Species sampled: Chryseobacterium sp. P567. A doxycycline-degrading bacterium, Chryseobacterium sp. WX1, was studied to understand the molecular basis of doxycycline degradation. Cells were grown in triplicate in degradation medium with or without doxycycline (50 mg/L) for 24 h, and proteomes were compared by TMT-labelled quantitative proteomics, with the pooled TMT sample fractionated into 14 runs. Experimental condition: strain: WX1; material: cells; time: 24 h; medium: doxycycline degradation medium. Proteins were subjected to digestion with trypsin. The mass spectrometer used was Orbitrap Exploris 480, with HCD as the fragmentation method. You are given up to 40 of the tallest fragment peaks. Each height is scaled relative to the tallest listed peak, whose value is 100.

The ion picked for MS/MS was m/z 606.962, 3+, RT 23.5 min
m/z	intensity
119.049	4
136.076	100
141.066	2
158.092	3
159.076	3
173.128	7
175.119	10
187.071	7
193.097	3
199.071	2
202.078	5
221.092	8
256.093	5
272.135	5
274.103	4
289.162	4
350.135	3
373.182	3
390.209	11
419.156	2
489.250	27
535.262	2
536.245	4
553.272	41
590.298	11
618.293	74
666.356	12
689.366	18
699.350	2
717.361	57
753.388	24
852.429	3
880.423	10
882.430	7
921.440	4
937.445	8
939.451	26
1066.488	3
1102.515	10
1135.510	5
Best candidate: (+229.16)-GSDEVYGESIYTNR
Certainty: 99%
Other candidates: none
PTMs: a TMT 6/10/11-plex tag on the N-terminus
Chemical formula: C75[13C]4H120N19[15N]O29
Calculated monoisotopic mass: 1817.8635 Da
Matched intensity: 96%
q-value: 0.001
Observed mass: 1817.864 Da
Marked peaks:
Y immonium	136.076
y(1)-NH3	158.092
internal GE-CO	159.076
y(1)	175.119
internal GE	187.071
internal YG-CO	193.097
internal YG	221.092
internal GES-H2O	256.093
y(2)-NH3	272.135
internal GES	274.103
y(2)	289.162
internal YGE	350.135
y(3)-NH3	373.182
y(3)	390.209
b(3)	489.250
y(4)-H2O	535.262
y(4)-NH3	536.245
y(4)	553.272
a(4)	590.298
b(4)	618.293
y(5)	666.356
a(5)	689.366
b(5)-H2O	699.350
b(5)	717.361
y(6)	753.388
a(6)	852.429
b(6)	880.423
y(7)	882.430
y(8)-H2O	921.440
b(7)	937.445
y(8)	939.451
b(8)	1066.488
y(9)	1102.515
b(9)-H2O	1135.510